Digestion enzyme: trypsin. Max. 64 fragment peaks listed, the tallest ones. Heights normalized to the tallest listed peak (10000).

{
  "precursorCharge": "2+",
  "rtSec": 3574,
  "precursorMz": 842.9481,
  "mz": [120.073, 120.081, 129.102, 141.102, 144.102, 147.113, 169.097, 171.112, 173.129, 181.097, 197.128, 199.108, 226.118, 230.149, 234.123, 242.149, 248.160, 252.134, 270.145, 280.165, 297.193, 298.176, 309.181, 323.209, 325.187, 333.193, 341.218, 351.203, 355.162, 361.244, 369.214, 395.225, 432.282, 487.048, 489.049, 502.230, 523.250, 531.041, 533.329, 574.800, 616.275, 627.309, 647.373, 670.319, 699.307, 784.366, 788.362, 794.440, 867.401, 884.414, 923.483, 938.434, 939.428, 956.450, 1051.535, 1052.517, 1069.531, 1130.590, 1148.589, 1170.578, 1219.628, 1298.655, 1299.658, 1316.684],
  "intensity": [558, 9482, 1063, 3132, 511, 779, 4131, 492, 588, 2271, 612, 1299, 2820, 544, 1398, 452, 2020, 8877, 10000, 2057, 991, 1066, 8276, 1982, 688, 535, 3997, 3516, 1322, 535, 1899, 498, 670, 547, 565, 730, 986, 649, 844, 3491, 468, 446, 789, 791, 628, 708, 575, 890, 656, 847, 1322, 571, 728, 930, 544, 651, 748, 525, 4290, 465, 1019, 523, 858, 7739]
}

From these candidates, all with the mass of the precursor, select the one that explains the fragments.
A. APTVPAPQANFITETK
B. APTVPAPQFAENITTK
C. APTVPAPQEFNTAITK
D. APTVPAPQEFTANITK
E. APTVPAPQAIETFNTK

APTVPAPQEFNTAITK, labeled C. Matched b and y fragment ions: 11 for A, 11 for B, 16 for C, 14 for D and 11 for E.

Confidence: 99%
Peak assignments: Imm-F at 120.081; y1-H2O at 129.102; a2 at 141.102; y1 at 147.113; b2 at 169.097; int PT-CO at 171.112; int PT-H2O at 181.097; int VP at 197.128; int PT at 199.108; int PQ at 226.118; y2-H2O at 230.149; a3 at 242.149; y2 at 248.160; b3-H2O at 252.134; b3 at 270.145; int PTV-H2O at 280.165; int PTV at 298.176; a4 at 341.218; b4-H2O at 351.203; int PQE at 355.162; y3 at 361.244; b4 at 369.214; y4 at 432.282; int PQEF at 502.230; int PAPQE at 523.250; y5 at 533.329; y10++ at 574.800; int PQEFN at 616.275; y6 at 647.373; int PAPQEF at 670.319; y7 at 794.440; y8 at 923.483; y9 at 1051.535; y10-H2O at 1130.590; y10 at 1148.589; y11 at 1219.628; y12-NH3 at 1299.658; y12 at 1316.684